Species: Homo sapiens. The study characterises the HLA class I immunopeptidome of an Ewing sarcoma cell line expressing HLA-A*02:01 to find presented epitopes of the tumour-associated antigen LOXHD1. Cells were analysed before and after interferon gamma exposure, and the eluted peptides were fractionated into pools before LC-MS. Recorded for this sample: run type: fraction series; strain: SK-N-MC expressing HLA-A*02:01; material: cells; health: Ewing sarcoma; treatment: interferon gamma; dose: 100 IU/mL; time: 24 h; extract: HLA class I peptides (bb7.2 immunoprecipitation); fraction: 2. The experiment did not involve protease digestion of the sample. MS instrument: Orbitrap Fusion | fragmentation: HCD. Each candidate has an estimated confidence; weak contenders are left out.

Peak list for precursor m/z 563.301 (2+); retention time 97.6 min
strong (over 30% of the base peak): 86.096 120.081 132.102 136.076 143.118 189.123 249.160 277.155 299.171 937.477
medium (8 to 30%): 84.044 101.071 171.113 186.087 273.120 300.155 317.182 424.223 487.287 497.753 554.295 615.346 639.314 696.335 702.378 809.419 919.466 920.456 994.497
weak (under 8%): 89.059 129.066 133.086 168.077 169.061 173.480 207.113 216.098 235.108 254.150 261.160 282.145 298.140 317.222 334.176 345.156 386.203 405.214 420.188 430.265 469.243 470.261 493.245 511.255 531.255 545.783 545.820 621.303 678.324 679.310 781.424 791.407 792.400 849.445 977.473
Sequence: YLFSQGLQGL (0.99)
Matched intensity: 87%; Backbone bonds with an ion: 8 of 9; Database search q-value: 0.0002; Source protein: Centromere protein I (CENPI, Q92674); Residues: 722-731; Species: Homo sapiens; Neutral mass: 1124.587 Da; Residues whose order the peaks leave open: Y1-L2
What each peak is:
- 84.044: imm Q-NH3
- 86.096: imm L/I
- 101.071: imm Q
- 120.081: imm F
- 132.102: y1
- 136.076: imm Y
- 171.113: y2-H2O
- 186.087: QG internal
- 189.123: y2
- 207.113: FS-CO internal
- 216.098: SQ internal
- 235.108: FS internal
- 249.160: a2
- 261.160: LF internal
- 273.120: SQG internal
- 277.155: b2
- 299.171: y3-H2O
- 300.155: y3-NH3
- 317.182: y3
- 386.203: SQGL internal
- 420.188: FSQG internal
- 424.223: b3
- 430.265: y4
- 470.261: y5-NH3
- 487.287: y5
- 493.245: b4-H2O
- 511.255: b4
- 554.295: p-H2O 2+
- 615.346: y6
- 621.303: b5-H2O
- 639.314: b5
- 678.324: b6-H2O
- 679.310: b6-NH3
- 696.335: b6
- 702.378: y7
- 781.424: a7
- 791.407: b7-H2O
- 792.400: b7-NH3
- 809.419: b7
- 849.445: y8
- 919.466: b8-H2O
- 920.456: b8-NH3
- 937.477: b8
- 977.473: b9-NH3
- 994.497: b9